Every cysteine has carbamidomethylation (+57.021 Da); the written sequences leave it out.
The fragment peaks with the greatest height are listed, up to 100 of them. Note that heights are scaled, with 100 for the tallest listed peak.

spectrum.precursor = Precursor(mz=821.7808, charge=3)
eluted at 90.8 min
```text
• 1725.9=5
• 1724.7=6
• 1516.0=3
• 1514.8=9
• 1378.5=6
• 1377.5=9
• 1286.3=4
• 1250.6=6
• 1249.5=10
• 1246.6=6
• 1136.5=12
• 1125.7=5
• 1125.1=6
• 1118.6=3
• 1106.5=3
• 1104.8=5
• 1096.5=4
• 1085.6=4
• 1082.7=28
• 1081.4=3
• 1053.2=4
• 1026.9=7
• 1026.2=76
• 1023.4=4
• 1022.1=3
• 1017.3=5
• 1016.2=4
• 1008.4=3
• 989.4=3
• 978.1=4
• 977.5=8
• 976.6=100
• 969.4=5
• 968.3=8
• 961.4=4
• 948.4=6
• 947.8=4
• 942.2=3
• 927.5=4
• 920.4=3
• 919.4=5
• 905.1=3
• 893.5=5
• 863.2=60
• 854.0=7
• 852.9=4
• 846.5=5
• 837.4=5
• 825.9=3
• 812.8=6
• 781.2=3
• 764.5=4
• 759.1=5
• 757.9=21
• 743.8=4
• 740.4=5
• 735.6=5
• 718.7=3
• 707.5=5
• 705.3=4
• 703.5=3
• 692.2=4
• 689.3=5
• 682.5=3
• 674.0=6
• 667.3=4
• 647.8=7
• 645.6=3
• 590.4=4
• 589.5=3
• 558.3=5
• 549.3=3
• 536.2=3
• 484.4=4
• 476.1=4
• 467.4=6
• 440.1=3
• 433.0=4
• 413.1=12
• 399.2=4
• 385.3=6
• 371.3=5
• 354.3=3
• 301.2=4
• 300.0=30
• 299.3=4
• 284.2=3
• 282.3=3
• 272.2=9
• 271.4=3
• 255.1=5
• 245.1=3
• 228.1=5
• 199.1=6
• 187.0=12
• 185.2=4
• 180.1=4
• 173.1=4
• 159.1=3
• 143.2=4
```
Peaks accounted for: [(536.2, "y4"), (893.5, "y7 +EEV"), (1136.5, "y9 +NE"), (1249.5, "y10 +L"), (1377.5, "y11 +Q"), (689.3, "y11++"), (1514.8, "y12 +H"), (757.9, "y12++"), (1724.7, "y14 +PI"), (863.2, "y14++"), (919.4, "y15++ +I"), (976.6, "y17++ +GG"), (1026.2, "y18++ +V"), (1082.7, "y19++ +I"), (187.0, "b2 +GE"), (300.0, "b3 +I"), (413.1, "b4 +I"), (272.2, "a3"), (1250.6, "y10 13C"), (1378.5, "y11 13C"), (1725.9, "y14 13C")]
ID: GEIIVGGIPIHQLNEEEVTLFR
Conf.: almost certain
Molecular formula: C111H179N29O34 | Theoretical neutral mass: 2462.3169 Da | Mass error: +1.5 ppm | Share of listed intensity explained: 55% | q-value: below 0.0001 | From protein: ABC transporter, ATP-binding protein (HMPREF0389_01451, D6GTL3) | Order not fixed by the main ion series: G1-E2, P9-I10, N14-E15, E16-V18, T19-R22

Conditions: Sample species: Filifactor alocis. Recorded for this sample: material: cells; medium: fastidious anaerobe agar; time: 3 days; extract: tryptic digest (PreOmics iST). Digest: trypsin. Acquired on Orbitrap Fusion with HCD. Expect fragment mass errors of up to 0.5 m/z.